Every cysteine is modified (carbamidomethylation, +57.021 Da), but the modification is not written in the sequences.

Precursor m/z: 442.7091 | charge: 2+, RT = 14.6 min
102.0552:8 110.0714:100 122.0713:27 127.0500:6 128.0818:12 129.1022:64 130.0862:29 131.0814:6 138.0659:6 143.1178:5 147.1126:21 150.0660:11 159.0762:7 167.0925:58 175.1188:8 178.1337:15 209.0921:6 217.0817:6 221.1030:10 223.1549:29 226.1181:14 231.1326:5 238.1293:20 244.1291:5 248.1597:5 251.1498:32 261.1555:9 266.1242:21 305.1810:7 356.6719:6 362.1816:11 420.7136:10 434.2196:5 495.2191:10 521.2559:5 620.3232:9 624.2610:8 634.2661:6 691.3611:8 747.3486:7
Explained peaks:
147.1126: y1
261.1555: y2
634.2661: y5
747.3486: y6
251.1498: b2
495.2191: b4
624.2610: b5
129.1022: y1-H2O
130.0862: y1-NH3
244.1291: y2-NH3
362.1816: b3-H2O
223.1549: a2
102.0552: E immonium
110.0714: H immonium
Proposed sequence: HLEDENK
Match confidence: 0.99
Other contenders: n/a
PTMs: none
Elemental formula: C36H57N11O15
Cleavages seen: 5 of 6
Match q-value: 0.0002
Protein: BMA-LMN-1, isoform c (Bma-lmn-1, A0A1I9G628)
Protein positions: 182-188
Measured neutral mass: 883.404 Da
Order taken from the database: E3-D4

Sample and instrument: Sample organism: Brugia malayi. Recorded for this sample: material: microfilariae; time: microfilariae; treatment: PNGase F deglycosylation in 18O water; extract: total tryptic peptides (no enrichment). For digestion, trypsin was used. The spectra come from Q Exactive, and fragmentation was by HCD.